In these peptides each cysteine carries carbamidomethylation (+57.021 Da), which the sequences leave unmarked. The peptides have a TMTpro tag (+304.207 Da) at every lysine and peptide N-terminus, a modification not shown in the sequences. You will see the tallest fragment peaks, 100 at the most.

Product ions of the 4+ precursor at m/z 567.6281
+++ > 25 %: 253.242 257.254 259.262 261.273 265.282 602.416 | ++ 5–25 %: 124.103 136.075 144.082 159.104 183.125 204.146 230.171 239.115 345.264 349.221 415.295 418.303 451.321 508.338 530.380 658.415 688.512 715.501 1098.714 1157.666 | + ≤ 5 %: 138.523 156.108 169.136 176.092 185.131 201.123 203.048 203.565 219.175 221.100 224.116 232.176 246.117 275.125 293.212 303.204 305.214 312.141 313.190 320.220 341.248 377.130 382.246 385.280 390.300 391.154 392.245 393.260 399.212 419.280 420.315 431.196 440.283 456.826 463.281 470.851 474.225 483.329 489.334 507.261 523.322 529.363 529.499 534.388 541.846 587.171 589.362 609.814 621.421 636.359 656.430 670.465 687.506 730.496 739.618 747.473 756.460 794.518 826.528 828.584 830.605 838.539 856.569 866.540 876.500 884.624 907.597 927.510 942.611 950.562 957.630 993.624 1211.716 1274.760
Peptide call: LIALLEVLSQKK [90%]
Calculated monoisotopic mass: 2266.4810 Da | Mass error: +1.0 ppm | Intensity explained: 12% | Neutral mass: 2266.483 Da
Labelled peaks: 602.42 is b3; 715.50 is b4; 418.30 is b1; 1098.71 is y4; 451.32 is y1; 390.30 is a1; 957.63 is b6; 828.58 is b5; 687.51 is a4; 305.21 is cleaved tag

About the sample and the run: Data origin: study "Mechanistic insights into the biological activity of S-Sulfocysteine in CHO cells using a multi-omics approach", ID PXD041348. Biological source: Cricetulus griseus. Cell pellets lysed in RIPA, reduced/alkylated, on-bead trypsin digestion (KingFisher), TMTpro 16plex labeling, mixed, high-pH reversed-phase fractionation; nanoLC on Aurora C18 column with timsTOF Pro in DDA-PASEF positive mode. Digestion: trypsin. Instrument for these spectra: timsTOF Pro.